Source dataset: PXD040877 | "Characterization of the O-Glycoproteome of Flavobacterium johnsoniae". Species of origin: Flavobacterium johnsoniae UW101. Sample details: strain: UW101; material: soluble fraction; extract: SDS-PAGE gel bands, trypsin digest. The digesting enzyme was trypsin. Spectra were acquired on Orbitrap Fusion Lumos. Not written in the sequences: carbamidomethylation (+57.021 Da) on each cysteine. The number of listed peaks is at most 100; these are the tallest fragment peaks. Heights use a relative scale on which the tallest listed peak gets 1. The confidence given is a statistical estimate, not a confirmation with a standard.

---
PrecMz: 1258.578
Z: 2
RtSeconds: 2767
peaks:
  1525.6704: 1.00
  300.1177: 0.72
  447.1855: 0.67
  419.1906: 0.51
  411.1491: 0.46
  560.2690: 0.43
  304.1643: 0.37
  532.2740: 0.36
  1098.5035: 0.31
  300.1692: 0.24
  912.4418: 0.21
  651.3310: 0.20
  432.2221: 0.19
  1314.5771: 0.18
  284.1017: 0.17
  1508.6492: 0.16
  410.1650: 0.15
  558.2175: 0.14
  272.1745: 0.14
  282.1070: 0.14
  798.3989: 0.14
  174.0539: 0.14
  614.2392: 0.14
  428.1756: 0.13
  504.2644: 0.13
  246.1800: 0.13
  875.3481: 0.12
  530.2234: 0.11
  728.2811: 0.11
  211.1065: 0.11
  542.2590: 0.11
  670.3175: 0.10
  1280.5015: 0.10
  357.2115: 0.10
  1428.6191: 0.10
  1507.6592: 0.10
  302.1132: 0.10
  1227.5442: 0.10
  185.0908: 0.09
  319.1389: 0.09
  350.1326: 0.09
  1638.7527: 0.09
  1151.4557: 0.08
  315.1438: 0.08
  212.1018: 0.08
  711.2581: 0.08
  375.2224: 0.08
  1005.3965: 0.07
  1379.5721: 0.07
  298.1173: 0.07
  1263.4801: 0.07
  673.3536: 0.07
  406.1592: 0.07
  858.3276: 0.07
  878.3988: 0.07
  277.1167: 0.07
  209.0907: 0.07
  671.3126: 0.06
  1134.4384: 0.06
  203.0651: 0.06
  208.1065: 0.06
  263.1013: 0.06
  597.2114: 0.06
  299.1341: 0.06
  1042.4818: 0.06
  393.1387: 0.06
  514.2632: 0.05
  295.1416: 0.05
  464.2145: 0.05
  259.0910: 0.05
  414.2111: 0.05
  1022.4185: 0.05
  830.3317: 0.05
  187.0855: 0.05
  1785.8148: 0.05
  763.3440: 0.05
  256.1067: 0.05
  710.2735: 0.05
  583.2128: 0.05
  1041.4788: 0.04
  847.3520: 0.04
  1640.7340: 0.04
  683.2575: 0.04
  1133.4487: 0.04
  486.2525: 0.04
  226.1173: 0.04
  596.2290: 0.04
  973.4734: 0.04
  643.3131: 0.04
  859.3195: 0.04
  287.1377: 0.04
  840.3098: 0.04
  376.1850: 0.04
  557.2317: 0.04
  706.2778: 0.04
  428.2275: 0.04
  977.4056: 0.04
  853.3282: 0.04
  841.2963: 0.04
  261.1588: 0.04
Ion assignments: y2 +VK 246.1800, y3 +E 375.2224, y4 +E 504.2644, y5 +F 651.3310, y6 +F 798.3989, y7 +N 912.4418, y8 +E 1041.4788, y9 +G 1098.5035, y10 +E 1227.5442, y11 +S 1314.5771, y12 +N 1428.6191, y13 +P 1525.6704, y13++ 763.3440, y14 +L 1638.7527, y15 +F 1785.8148, b2 +IW(kyn) 304.1643, b3 +Q 432.2221, b7 878.3988, y3-H2O 357.2115, y4-H2O 486.2525, y13-H2O 1507.6592, y13-NH3 1508.6492, b3-H2O 414.2111, b8-H2O 973.4734, int PSD-H2O 282.1070, int PNS 299.1341, int PSD 300.1177, int SDF 350.1326, int DFL 376.1850, int FEE 406.1592, int QPSD 428.1756, int PSDF 447.1855, int PSDFL 560.2690, int PNSEGE 614.2392, y8 isotope 1042.4818
Potential peptides:
1. IW(kyn)QPSDFLPNSEGENFFEEVK | fairly high
Calculated mass: 2515.1543 Da | Bond coverage: 16 of 20 | Organism: Flavobacterium johnsoniae | Precursor neutral mass: 2515.141 Da